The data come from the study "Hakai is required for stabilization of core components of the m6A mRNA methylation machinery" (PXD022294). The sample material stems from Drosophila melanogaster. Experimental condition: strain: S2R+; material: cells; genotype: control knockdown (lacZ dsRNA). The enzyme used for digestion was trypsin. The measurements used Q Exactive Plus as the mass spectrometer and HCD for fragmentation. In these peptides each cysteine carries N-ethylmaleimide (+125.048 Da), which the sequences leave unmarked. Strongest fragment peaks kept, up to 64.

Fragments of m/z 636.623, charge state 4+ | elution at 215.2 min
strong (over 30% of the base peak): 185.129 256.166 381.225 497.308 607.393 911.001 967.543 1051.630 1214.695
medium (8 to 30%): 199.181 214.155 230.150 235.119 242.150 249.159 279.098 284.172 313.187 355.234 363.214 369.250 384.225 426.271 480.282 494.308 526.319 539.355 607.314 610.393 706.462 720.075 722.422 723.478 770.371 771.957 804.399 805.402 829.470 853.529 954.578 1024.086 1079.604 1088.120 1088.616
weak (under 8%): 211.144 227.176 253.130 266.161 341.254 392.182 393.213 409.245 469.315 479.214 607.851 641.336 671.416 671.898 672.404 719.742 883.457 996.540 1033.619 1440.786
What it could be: {"IAALQLLYDVTKYPTFVLLPHK": 0.99}
Modifications: none
Theoretical neutral mass: 2542.4563 Da
Cleavages seen: 19 of 21
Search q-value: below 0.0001
Measured neutral mass: 2542.463 Da
Order taken from the database: I1-A2, H21-K22
Explained peaks: 185.129 = b2, 199.181 = int. LL-28, 211.144 = int. LP, 214.155 = int. LQ-28, 227.176 = int. LL, 230.150 = int. TK, 235.119 = int. PH, 242.150 = int. LQ, 256.166 = b3, 266.161 = y2-18, 279.098 = int. YD, 284.172 = y2, 313.187 = int. ALQ, 341.254 = a4, 355.234 = int. LQL, 363.214 = y3-18, 369.250 = b4, 381.225 = y3, 384.225 = int. AALQ, 392.182 = int. LYD, 393.213 = int. TKY, 426.271 = int. ALQL, 469.315 = a5, 479.214 = int. YDVT, 480.282 = b5-17, 494.308 = y4, 497.308 = b5, 526.319 = y9^2, 607.393 = y5, 607.851 = y10^2, 610.393 = b6, 671.416 = int. PTFVLL, 671.898 = y11^2, 672.404 = y11^2 13C, 706.462 = y6, 722.422 = y12^2, 723.478 = b7, 771.957 = y13^2, 829.470 = y14^2, 853.529 = y7, 911.001 = y15^2, 954.578 = y8, 967.543 = y16^2, 1024.086 = y17^2, 1033.619 = y9-18, 1051.630 = y9, 1079.604 = y18-17^2, 1088.120 = y18^2, 1088.616 = y18^2 13C, 1214.695 = y10